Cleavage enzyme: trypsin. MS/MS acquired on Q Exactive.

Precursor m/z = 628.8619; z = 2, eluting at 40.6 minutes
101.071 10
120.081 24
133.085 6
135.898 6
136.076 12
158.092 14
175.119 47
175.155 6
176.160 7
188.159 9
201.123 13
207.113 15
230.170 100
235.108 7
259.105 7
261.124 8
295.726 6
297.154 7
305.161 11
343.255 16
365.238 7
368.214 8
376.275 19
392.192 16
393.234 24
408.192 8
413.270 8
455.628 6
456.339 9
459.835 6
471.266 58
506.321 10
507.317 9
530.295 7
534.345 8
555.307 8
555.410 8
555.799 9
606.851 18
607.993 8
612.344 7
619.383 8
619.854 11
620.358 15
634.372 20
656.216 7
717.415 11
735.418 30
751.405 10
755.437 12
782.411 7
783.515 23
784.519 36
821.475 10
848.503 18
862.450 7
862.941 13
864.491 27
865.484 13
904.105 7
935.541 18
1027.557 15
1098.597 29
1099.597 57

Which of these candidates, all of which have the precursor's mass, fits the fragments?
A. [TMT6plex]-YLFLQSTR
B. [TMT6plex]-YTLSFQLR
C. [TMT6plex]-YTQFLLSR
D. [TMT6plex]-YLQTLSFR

Answer: D
Matched b and y ion counts: 5 for A, 3 for B, 3 for C and 9 for D.

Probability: 0.99
Peak identities: 230.170 is cleaved tag, 175.119 is y1, 735.418 is b4, 864.491 is y7, 393.234 is b1, 120.081 is imm. F, 634.372 is b3, 848.503 is b5, 935.541 is b6, 392.192 is y3-NH3, 620.358 is precursor-NH3(2+), 158.092 is y1-NH3, 136.076 is imm. Y, 305.161 is y2-NH3, 717.415 is b4-H2O, 619.854 is precursor-H2O(2+), 101.071 is imm. Q, 506.321 is b2, 751.405 is y6, 365.238 is a1